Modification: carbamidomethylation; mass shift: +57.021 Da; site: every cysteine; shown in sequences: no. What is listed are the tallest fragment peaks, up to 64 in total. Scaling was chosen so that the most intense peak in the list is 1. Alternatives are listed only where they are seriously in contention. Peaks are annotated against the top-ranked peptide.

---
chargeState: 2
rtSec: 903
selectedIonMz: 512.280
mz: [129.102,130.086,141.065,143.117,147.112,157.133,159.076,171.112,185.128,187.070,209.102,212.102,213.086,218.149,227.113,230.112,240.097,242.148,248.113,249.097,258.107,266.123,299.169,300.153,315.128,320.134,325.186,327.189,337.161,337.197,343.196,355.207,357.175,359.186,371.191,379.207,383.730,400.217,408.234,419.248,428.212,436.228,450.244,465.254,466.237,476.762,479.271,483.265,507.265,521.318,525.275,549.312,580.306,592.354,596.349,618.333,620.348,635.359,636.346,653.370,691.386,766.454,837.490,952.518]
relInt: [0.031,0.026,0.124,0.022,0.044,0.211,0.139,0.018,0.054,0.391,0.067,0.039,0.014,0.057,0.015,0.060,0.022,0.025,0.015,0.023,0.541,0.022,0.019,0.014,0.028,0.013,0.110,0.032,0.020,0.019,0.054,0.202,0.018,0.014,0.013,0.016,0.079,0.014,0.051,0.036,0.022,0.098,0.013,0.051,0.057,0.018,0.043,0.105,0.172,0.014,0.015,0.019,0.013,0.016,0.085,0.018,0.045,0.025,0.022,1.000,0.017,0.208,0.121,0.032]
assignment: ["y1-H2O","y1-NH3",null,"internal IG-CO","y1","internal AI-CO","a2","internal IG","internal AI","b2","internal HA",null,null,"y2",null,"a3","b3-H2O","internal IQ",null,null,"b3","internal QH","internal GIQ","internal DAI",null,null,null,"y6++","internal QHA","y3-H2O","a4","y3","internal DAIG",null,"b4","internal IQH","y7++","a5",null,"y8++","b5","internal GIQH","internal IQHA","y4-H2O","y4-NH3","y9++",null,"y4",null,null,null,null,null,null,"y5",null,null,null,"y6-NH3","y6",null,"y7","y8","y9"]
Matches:
1) ADAIGIQHAK (prob. 99%)
PTMs: none
Bond coverage: 9 of 9
Protein: Nebulin (Neb, A0A571BF58)
Position in protein: 4470-4479
Taxon: Mus musculus
Stretches of unproven order: none

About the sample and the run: Source species: Mus musculus. The sample: strain: C57BL/6J; material: quadriceps muscle; extract: multiplexed kinase inhibitor bead enrichment. Digest: trypsin. Instrument: Q Exactive HF; fragmentation: HCD.